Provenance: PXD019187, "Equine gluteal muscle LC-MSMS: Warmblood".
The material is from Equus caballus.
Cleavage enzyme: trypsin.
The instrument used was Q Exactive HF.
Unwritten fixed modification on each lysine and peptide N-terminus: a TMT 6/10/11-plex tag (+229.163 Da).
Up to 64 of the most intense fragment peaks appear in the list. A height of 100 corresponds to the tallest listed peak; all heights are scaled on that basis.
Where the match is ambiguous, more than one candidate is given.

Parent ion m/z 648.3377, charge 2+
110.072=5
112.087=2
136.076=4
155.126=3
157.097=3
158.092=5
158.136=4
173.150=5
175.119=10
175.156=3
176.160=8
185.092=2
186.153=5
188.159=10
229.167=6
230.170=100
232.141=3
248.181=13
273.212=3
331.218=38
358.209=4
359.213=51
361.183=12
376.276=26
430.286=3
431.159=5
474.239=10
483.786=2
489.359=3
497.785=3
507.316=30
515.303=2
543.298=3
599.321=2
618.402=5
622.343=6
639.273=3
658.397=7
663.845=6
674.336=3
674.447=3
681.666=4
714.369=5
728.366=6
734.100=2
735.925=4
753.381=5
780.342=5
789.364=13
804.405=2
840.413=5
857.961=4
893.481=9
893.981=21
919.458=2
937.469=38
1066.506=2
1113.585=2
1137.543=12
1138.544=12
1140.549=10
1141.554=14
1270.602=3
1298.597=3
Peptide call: EPSMDMK
Confidence: 99%
Mods: only the fixed ones | Calculated mass: 1294.6667 Da | Mass error: -4.5 ppm | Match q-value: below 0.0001 | Species: Equus caballus | Measured neutral mass: 1294.661 Da | Residues the ladder does not order: none
Fragment matches:
110.072=5 unassigned
112.087=2 unassigned
136.076=4 unassigned
155.126=3 unassigned
157.097=3 unassigned
158.092=5 unassigned
158.136=4 unassigned
173.150=5 unassigned
175.119=10 unassigned
175.156=3 unassigned
176.160=8 unassigned
185.092=2 unassigned
186.153=5 unassigned
188.159=10 unassigned
229.167=6 unassigned
230.170=100 cleaved tag
232.141=3 unassigned
248.181=13 unassigned
273.212=3 unassigned
331.218=38 a1
358.209=4 unassigned
359.213=51 b1
361.183=12 unassigned
376.276=26 y1
430.286=3 unassigned
431.159=5 internal PSMD
474.239=10 unassigned
483.786=2 unassigned
489.359=3 unassigned
497.785=3 unassigned
507.316=30 y2
515.303=2 a3
543.298=3 b3
599.321=2 unassigned
618.402=5 unassigned
622.343=6 y3
639.273=3 unassigned
658.397=7 unassigned
663.845=6 unassigned
674.336=3 b4
674.447=3 unassigned
681.666=4 unassigned
714.369=5 unassigned
728.366=6 unassigned
734.100=2 unassigned
735.925=4 unassigned
753.381=5 y4
780.342=5 unassigned
789.364=13 b5
804.405=2 unassigned
840.413=5 y5
857.961=4 unassigned
893.481=9 unassigned
893.981=21 unassigned
919.458=2 y6-H2O
937.469=38 y6
1066.506=2 unassigned
1113.585=2 unassigned
1137.543=12 unassigned
1138.544=12 unassigned
1140.549=10 unassigned
1141.554=14 unassigned
1270.602=3 unassigned
1298.597=3 unassigned